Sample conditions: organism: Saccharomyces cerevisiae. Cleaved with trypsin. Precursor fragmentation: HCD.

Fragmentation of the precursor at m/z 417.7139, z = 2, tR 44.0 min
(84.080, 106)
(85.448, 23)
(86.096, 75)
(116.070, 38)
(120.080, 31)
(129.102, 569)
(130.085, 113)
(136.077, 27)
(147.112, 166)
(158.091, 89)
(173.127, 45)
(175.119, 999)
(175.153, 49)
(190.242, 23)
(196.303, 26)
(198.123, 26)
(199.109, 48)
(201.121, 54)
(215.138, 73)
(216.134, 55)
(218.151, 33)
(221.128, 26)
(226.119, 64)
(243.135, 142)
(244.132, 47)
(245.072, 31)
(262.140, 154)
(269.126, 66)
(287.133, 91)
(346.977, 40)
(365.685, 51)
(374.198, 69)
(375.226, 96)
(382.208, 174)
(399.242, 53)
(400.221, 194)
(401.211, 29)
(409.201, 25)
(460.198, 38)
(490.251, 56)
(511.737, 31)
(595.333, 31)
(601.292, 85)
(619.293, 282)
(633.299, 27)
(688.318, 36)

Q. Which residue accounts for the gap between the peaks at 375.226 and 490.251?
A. Measured gap 115.025 versus residue mass 115.027: a match to aspartate (D).

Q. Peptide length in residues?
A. The peptide is 7 residues long.

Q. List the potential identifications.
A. SKEDIDK
Estimated probability: 99%

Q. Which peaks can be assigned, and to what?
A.
84.080  imm K-NH3
86.096  imm L/I
129.102  y1-H2O
130.085  y1-NH3
147.112  y1
198.123  b2-H2O
199.109  b2-NH3
216.134  b2
244.132  y2-H2O
262.140  y2
365.685  y6-NH3^2+
374.198  y6^2+
375.226  y3
409.201  precursor-NH3^2+
460.198  b4
490.251  y4
601.292  y5-H2O
619.293  y5
688.318  b6